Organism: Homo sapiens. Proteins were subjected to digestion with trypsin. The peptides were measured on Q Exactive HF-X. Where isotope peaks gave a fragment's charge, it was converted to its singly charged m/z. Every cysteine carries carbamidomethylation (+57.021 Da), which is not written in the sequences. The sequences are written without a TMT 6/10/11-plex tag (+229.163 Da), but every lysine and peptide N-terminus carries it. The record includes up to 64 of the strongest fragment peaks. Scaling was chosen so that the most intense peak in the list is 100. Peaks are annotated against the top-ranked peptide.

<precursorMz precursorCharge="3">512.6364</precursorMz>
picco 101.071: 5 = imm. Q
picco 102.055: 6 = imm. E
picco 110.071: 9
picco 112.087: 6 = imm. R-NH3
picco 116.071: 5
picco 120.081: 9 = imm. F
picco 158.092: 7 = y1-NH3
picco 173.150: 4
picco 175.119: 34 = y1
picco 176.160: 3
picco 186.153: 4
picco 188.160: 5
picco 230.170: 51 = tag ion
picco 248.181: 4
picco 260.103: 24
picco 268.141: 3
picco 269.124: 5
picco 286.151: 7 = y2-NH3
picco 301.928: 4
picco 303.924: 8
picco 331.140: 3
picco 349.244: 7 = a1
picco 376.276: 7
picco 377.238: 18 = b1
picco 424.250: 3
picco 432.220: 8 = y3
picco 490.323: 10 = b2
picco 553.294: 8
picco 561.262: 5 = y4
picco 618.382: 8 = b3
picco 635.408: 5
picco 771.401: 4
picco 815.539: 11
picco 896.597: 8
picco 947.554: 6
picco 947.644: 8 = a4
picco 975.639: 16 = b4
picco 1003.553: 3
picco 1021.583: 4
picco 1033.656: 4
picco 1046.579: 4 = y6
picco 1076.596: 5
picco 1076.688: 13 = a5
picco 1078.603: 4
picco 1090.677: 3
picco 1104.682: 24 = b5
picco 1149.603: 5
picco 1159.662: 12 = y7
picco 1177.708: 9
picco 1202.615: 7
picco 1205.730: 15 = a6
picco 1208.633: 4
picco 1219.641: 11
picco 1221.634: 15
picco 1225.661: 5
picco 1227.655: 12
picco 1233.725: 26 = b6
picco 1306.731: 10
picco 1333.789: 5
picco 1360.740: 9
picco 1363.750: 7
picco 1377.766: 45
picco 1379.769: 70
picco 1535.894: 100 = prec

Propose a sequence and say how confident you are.
FLQKEEQR (99%)

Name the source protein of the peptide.
STE20-like serine/threonine-protein kinase (SLK, Q9H2G2), residues 836 to 843.

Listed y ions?
y1, y3, y4, y6 and y7.

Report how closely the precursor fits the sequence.
By calculation the m/z is 512.6364, which means an error of 0.0 ppm.

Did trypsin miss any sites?
1: after K4.